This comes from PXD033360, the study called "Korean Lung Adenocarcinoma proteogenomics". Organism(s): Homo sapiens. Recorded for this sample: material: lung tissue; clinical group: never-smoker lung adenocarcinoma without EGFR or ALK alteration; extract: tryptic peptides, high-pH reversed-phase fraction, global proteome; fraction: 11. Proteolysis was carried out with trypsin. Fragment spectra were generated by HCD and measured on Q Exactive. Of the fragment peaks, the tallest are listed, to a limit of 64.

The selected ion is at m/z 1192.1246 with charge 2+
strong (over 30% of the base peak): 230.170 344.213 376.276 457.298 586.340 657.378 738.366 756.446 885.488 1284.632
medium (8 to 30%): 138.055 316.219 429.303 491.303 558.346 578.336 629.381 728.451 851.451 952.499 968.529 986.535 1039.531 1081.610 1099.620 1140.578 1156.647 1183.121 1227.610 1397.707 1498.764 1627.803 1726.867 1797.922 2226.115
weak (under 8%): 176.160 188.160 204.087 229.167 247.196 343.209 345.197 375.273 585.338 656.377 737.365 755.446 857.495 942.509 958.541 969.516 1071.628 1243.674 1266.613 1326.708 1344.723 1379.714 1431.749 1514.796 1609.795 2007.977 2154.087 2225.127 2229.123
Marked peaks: 586.340 b3; 376.276 y1; 657.378 b4; 230.170 cleaved tag; 344.213 b1; 756.446 b5; 885.488 b6; 1284.632 y10; 738.366 y4; 457.298 b2; 986.535 b7; 578.336 y3; 1627.803 y13; 429.303 a2; 1498.764 y12; 851.451 y5; 558.346 a3; 1397.707 y11; 1039.531 y7; 1227.610 y9; 968.529 b7-H2O; 1099.620 b8; 1140.578 y8; 952.499 y6; 728.451 a5; 1183.121 precursor-H2O^2; 316.219 a1; 491.303 y2; 1797.922 y15; 629.381 a4; 1726.867 y14; 1156.647 b9; 1081.610 b8-H2O; 1609.795 y13-H2O; 857.495 a6; 1514.796 b13-H2O; 969.516 b7-NH3; 2007.977 b17; 1431.749 b12; 1379.714 y11-H2O; 1071.628 a8; 1243.674 b10; 1266.613 y10-H2O; 1326.708 b11-H2O; 958.541 a7; 1344.723 b11
Hits: {"(tmt)-NLEAVETLGSTSTIC(cam)SDK(tmt)": "99%"}
PTMs: a TMT 6/10/11-plex tag on the N-terminus, carbamidomethylation on C15 and a TMT 6/10/11-plex tag on K18 | Elemental formula: C94[13C]8H173N23[15N]2O37S | Theoretical neutral mass: 2382.2354 Da | Precursor error: -0.3 ppm | Matched intensity: 92% | Measured neutral mass: 2382.235 Da